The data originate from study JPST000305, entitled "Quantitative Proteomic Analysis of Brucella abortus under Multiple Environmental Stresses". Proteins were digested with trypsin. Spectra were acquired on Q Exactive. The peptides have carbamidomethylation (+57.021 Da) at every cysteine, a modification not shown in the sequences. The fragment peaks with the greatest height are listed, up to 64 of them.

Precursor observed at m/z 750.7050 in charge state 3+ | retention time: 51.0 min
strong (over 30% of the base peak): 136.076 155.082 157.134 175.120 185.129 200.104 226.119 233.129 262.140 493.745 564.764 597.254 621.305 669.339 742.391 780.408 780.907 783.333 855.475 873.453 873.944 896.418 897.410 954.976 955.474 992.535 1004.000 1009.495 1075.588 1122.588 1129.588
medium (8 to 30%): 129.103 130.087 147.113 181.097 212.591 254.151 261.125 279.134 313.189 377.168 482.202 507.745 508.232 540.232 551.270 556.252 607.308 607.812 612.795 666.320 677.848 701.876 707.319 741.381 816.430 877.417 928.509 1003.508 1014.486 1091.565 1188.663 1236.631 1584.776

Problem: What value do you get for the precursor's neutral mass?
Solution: Taking the proton mass 1.00728 off the m/z and then multiplying by 3 gives 2249.093 Da.

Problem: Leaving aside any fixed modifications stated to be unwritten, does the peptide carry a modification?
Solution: No reportable modification.

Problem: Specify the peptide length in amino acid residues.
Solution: 20 amino acid residues.

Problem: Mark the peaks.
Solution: 147.113 y1 +K, 262.140 y2 +D, 377.168 y3 +D, 540.232 y4 +Y, 597.254 y5 +G, 783.333 y6 +W, 896.418 y7 +I, 1009.495 y8 +L, 1122.588 y9 +L, 1236.631 y10 +N, 1584.776 y13 +PNH, 185.129 b2 +LA, 666.320 b7, 877.417 b9 +PN, 1014.486 b10 +H, 507.745 b10++, 564.764 b11++ +N, 621.305 b12++ +L, 677.848 b13++ +L, 129.103 y1-H2O, 130.087 y1-NH3, 254.151 b3-H2O, 556.252 b11-NH3++, 612.795 b12-NH3++, 669.339 b13-NH3++, 157.134 a2, 136.076 Imm-Y

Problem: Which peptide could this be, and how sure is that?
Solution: LASADHAPNHNLLIWGYDDK, confident, 99%

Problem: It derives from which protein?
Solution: PtrB, protease (ptrB, Q57EG6), residues 143 to 162.

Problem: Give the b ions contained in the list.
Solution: b2, b7, b9, b10, b11, b12 and b13.

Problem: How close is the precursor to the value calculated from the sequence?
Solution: We calculate m/z 750.7028, so the error is +2.9 ppm.